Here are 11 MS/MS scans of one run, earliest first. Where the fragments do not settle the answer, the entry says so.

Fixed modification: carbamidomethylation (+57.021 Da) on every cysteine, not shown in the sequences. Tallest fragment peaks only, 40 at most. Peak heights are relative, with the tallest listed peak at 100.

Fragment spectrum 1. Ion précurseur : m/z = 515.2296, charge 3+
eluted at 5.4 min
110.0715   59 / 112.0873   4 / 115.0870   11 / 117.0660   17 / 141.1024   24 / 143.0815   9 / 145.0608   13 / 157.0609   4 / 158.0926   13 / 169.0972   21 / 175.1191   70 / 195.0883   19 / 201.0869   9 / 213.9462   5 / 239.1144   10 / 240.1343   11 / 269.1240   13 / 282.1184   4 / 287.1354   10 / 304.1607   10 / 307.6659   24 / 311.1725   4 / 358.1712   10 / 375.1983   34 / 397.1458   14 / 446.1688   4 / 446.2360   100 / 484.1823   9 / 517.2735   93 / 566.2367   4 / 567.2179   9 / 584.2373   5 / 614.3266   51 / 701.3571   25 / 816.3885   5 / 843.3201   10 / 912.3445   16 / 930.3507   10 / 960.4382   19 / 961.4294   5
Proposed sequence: unassigned

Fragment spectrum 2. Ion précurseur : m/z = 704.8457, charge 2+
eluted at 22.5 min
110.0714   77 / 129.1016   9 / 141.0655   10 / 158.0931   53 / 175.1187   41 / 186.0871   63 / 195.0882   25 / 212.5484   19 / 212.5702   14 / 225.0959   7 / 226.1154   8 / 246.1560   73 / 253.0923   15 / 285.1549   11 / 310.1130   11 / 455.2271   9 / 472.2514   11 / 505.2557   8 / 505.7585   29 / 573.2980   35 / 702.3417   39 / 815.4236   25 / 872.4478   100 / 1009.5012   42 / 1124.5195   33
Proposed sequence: NAVDHGIESPE(me)AR (confidence 50%); or NAVDHGIE(me)SPEAR (confidence 15%)
Positional isomers that this scan does not fully resolve.
What each peak is (top candidate): H immonium 110.0714; a2 158.0931; y1 175.1187; b2 186.0871; int(HG) 195.0882; int(DH-CO) 225.0959; y2 246.1560; int(DH) 253.0923; b3 285.1549; int(DHG) 310.1130; y9^2 505.2557; y5 573.2980; y6 702.3417; y7 815.4236; y8 872.4478; y9 1009.5012

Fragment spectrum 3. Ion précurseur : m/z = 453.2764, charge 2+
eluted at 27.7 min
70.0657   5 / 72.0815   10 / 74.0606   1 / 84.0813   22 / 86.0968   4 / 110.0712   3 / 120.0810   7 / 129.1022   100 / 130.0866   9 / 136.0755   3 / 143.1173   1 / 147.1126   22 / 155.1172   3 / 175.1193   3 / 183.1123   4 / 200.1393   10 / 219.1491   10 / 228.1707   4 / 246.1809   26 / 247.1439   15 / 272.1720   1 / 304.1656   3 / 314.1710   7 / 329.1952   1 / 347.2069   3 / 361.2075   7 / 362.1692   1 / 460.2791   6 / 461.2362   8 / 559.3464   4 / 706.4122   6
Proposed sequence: AKFVVDVK (confidence 99%)
Error: +0.0 ppm
Residues whose order the peaks leave open: A1-K2
What each peak is: V immonium 72.0815; K-NH3 immonium 84.0813; F immonium 120.0810; y1-H2O 129.1022; y1-NH3 130.0866; y1 147.1126; b2-NH3 183.1123; b2 200.1393; y2-H2O 228.1707; y2 246.1809; int(VVD) 314.1710; b3-H2O 329.1952; b3 347.2069; y3 361.2075; y4 460.2791; int(FVVD) 461.2362; y5 559.3464; y6 706.4122

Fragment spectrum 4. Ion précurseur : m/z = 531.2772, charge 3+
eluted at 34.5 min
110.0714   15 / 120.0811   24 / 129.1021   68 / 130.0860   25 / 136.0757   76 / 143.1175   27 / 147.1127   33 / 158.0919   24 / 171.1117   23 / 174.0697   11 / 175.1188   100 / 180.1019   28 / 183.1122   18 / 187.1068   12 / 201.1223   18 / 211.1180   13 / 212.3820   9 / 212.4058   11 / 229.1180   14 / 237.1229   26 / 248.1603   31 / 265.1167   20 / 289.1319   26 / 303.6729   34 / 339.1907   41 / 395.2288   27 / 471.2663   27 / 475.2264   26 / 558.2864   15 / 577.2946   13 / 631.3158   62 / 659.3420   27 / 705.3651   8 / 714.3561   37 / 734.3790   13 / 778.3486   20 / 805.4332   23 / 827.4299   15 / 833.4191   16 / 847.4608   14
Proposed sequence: ARKDYAGAVTYFTK isolated at M+1 (confidence 90%)
Residues whose order the peaks leave open: A1-D4, Y5-A6, G7-A8
What each peak is: F immonium 120.0811; y1-H2O 129.1021; y1-NH3 130.0860; Y immonium 136.0757; y1 147.1127; b2-NH3 211.1180; y2 248.1603; y3 395.2288; b4 471.2663; y4 558.2864; y5 659.3420; b6 705.3651; b13-NH3^2 714.3561; a8 805.4332; b8 833.4191

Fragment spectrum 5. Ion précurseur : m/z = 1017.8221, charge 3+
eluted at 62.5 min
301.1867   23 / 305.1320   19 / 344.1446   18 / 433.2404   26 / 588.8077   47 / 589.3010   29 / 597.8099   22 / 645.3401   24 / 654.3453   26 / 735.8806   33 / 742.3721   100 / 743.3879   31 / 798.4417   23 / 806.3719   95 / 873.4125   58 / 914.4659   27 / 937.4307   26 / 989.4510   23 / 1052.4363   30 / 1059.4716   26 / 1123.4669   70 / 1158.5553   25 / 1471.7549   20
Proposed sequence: KVGALEEAHTGTLYIDEVADMPM(ox)ETQGK isolated at M+2 (confidence 70%); or KVGALEEAHTGTLYIDEVADMP(ox)METQGK isolated at M+2 (confidence 20%)
Positional isomers that this scan does not fully resolve.
What each peak is (top candidate): int(DEV) 344.1446; y4 433.2404; b12-H2O^2 588.8077; b12-NH3^2 589.3010; b12^2 597.8099; b13-H2O^2 645.3401; b13^2 654.3453; b14^2 735.8806; y7-CH4SO 742.3721; b8 798.4417; y7 806.3719; y8-CH4SO 873.4125; b17^2 914.4659; y9 1052.4363; y10-CH4SO 1059.4716; y10 1123.4669

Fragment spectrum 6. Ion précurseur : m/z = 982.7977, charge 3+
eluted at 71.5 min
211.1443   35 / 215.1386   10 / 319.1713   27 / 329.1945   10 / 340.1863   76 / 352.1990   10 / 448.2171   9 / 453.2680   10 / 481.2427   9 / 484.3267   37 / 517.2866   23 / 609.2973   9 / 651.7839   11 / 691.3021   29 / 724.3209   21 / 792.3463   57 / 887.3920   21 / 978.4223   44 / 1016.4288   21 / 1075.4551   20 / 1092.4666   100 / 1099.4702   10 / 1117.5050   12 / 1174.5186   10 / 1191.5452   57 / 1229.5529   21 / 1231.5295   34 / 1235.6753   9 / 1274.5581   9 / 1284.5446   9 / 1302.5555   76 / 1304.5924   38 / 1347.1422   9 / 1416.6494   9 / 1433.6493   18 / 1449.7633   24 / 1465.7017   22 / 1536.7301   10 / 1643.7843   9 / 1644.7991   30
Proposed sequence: TLHEQDYETNAPIEIVNWTNEEGSR isolated at M+1 (confidence 90%)
Residues whose order the peaks leave open: T1-L2, T9-N10, P12-I13, E14-I15, N20-E21, G23-R25
What each peak is: int(PI) 211.1443; b2 215.1386; y3 319.1713; int(PIE) 340.1863; b3 352.1990; y4 448.2171; int(PIEI) 453.2680; b4 481.2427; b5 609.2973; b11^2 651.7839; y6 691.3021; b6 724.3209; y7 792.3463; b7 887.3920; y8 978.4223; b8 1016.4288; y9-NH3 1075.4551; y9 1092.4666; b9-H2O 1099.4702; y10-NH3 1174.5186; y10 1191.5452; b10 1231.5295; a11 1274.5581; b11-H2O 1284.5446; b11 1302.5555; y12-NH3 1416.6494; y12 1433.6493; y14 1643.7843; y14 13C 1644.7991

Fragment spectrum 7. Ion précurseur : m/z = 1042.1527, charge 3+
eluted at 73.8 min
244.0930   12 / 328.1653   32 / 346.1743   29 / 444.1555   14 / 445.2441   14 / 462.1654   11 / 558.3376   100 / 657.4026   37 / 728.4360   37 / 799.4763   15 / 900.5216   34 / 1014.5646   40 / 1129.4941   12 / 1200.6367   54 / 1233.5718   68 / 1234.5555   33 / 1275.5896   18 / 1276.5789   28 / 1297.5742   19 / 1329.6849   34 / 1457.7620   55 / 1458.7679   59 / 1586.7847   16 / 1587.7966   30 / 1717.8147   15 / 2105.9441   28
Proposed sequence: LSMGGEPTFVAADDMEAAEWNTAAVGPTKR isolated at M+2 (confidence 90%)
Residues whose order the peaks leave open: L1-D13, D14-A18, G26-R30
What each peak is: int(GGE) 244.0930; int(PTF-H2O) 328.1653; int(PTF) 346.1743; int(PTFV) 445.2441; y5 558.3376; y6 657.4026; y7 728.4360; y8 799.4763; y9 900.5216; y10 1014.5646; y11 1200.6367; b13 1276.5789; y12 1329.6849

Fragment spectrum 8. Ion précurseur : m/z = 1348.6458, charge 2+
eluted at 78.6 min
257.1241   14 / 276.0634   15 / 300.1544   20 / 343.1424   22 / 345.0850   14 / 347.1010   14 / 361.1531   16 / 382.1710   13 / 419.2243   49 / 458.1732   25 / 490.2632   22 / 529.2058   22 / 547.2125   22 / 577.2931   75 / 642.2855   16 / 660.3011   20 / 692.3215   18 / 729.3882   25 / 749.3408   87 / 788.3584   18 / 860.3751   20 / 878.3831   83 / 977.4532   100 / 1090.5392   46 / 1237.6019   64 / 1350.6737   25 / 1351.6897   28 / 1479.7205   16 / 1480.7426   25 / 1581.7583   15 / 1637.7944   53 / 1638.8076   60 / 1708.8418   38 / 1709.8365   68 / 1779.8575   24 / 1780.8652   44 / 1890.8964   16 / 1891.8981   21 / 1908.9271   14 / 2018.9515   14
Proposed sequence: LADCSIQQAAGTEIFIVEGDSAGGSAK isolated at M+1 (confidence 90%); or LADCSIQQ(deam)AAGTEIFIVEGDSAGGSAK (confidence 5%)
The extra dalton could be deamidation or an isotope peak.
Residues whose order the peaks leave open: L1-D3, C4-S5, G11-T12, G23-K27
What each peak is (top candidate): int(QQ) 257.1241; int(DC) 276.0634; b3 300.1544; int(CSI-H2O) 343.1424; int(ADC) 347.1010; int(CSI) 361.1531; y5 419.2243; y6 490.2632; b5-H2O 529.2058; b5 547.2125; y7 577.2931; b6-H2O 642.2855; b6 660.3011; y8 692.3215; y9 749.3408; b7 788.3584; y10-H2O 860.3751; y10 878.3831; y11 977.4532; y12 1090.5392; y13 1237.6019; y14 1350.6737; y15 1479.7205; y17 1637.7944; y17 13C 1638.8076; y18 1708.8418; y18 13C 1709.8365; y19 1779.8575; y19 13C 1780.8652; y20-NH3 1890.8964; y20-NH3 13C 1891.8981; y21-NH3 2018.9515

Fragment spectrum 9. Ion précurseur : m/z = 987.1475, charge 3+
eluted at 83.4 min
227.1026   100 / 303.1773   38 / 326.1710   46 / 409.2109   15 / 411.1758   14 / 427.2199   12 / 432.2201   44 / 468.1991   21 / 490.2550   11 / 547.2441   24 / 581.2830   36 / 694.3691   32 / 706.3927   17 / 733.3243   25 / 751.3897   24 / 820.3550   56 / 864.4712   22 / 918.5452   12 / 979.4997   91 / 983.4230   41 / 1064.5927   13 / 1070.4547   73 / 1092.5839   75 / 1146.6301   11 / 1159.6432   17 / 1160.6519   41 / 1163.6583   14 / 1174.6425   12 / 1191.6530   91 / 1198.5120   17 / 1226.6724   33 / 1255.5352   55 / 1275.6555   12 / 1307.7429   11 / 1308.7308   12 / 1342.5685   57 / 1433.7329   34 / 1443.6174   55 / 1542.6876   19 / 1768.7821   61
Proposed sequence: AW(ox)HGLLGLDLVPEVTSGQSYSWDEQR (confidence 45%); or AWH(ox)GLLGLDLVPEVTSGQSYSWDEQR (confidence 25%)
Positional isomers that this scan does not fully resolve.
What each peak is (top candidate): int(PE) 227.1026; y2 303.1773; int(VPE) 326.1710; b3 411.1758; int(PEVT) 427.2199; y3 432.2201; b4 468.1991; b9^2 490.2550; y4 547.2441; b5 581.2830; b6 694.3691; y5 733.3243; b7 751.3897; y6 820.3550; b8 864.4712; b9 979.4997; y7 983.4230; a10 1064.5927; y8 1070.4547; b10 1092.5839; a11 1163.6583; b11 1191.6530; y9 1198.5120; y10 1255.5352; y11 1342.5685; y12 1443.6174; y13 1542.6876; y15 1768.7821

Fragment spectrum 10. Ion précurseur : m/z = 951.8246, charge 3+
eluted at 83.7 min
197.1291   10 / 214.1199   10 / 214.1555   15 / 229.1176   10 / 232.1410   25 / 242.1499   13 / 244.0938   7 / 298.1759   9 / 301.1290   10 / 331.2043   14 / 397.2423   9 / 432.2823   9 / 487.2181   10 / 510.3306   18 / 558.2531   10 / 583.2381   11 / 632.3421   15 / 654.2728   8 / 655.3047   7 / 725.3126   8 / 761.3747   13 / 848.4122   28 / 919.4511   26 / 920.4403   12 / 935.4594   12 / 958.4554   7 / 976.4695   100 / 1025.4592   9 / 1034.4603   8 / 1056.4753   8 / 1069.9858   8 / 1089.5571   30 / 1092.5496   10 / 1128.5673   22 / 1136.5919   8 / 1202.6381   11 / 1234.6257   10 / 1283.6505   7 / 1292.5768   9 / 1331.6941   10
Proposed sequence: QLFDAFESKQDIVELLGASETAEGVR isolated at M+1 (confidence 90%)
Residues whose order the peaks leave open: Q1-L2, F3-D11, I12-V13, T21-E23, G24-R26
What each peak is: a2 214.1555; int(DI) 229.1176; b2 242.1499; int(QD) 244.0938; y3 331.2043; b4-NH3 487.2181; b5-NH3 558.2531; y6 632.3421; b11^2 655.3047; y7 761.3747; y8 848.4122; y9 919.4511; y10-H2O 958.4554; y10 976.4695; y11 1089.5571; y12 1202.6381; b11-NH3 1292.5768; y13 1331.6941

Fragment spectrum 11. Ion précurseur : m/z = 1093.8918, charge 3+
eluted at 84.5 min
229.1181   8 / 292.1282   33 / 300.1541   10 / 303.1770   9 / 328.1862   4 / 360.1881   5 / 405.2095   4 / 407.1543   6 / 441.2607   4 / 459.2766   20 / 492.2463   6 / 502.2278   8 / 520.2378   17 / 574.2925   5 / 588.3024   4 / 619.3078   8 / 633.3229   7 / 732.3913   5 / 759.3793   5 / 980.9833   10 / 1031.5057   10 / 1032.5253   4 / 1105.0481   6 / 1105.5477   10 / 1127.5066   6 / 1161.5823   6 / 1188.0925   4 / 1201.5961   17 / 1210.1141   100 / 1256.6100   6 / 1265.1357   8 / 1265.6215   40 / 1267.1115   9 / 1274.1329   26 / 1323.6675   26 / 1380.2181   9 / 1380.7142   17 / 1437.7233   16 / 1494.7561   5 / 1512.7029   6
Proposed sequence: GYALDLVQPLFTGFQVTNAVNAAEANDRAGR isolated at M+1 (confidence 90%)
Residues whose order the peaks leave open: G1-A3, G13-E24, A25-D27, A29-R31
What each peak is: int(LD) 229.1181; b3 292.1282; int(ALD) 300.1541; y3 303.1770; int(DLV) 328.1862; b4 405.2095; y4 459.2766; a5 492.2463; b5-H2O 502.2278; b5 520.2378; b6 633.3229; b7 732.3913; y7 759.3793; y19^2 980.9833; y20^2 1031.5057; y21^2 1105.0481; y21^2 13C 1105.5477; y11-NH3 1127.5066; y22^2 1161.5823; y23-NH3^2 1201.5961; y23^2 1210.1141; y24-H2O^2 1265.1357; y24-NH3^2 1265.6215; y24^2 1274.1329; y25^2 1323.6675; y26^2 1380.2181; y26^2 13C 1380.7142; y27^2 1437.7233; y15-NH3 1512.7029

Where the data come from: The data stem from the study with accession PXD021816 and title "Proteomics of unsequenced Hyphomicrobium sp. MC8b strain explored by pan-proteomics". The sample analysed here came from Hyphomicrobium sp. MC8b. Digestion of the proteins employed trypsin. The instrument in this experiment was Q Exactive HF.